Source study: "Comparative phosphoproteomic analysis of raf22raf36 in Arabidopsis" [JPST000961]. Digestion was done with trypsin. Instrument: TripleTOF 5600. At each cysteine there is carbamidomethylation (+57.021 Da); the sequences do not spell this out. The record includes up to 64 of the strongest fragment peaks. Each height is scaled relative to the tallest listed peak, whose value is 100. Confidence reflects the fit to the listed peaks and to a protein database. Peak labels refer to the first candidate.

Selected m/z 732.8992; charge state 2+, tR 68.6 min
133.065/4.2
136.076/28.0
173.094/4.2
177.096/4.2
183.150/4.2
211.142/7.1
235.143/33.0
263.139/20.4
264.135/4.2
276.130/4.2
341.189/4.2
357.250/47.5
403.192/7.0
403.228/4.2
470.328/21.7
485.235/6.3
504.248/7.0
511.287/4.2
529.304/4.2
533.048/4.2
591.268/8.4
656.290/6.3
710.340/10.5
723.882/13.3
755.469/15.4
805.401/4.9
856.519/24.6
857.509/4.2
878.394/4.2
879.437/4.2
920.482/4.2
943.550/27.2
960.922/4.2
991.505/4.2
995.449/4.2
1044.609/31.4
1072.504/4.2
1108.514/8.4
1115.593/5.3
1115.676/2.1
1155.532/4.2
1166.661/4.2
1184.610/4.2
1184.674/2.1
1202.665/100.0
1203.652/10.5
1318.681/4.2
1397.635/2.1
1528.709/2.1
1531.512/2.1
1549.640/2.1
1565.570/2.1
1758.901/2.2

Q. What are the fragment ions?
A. 357.250 is y3, 470.328 is y4, 755.469 is y7, 856.519 is y8, 943.550 is y9, 1044.609 is y10, 1202.665 is y12, 263.139 is b2, 710.340 is b7, 995.449 is b10, 1318.681 is b13, 1184.674 is y12-18, 403.192 is b4-18, 504.248 is b5-18, 591.268 is b6-18, 878.394 is b9-18, 235.143 is a2, 723.882 is precursor-18^2, 173.094 is internal AT, 136.076 is imm Y

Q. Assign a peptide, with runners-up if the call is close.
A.
* YVSATSTGEVLPIK (99%)

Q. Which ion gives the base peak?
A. The peak at m/z 1202.665 is assigned to y12, which represents the last 12 residues (SATSTGEVLPIK), charge 1+.

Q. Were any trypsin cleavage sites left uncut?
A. No site was missed.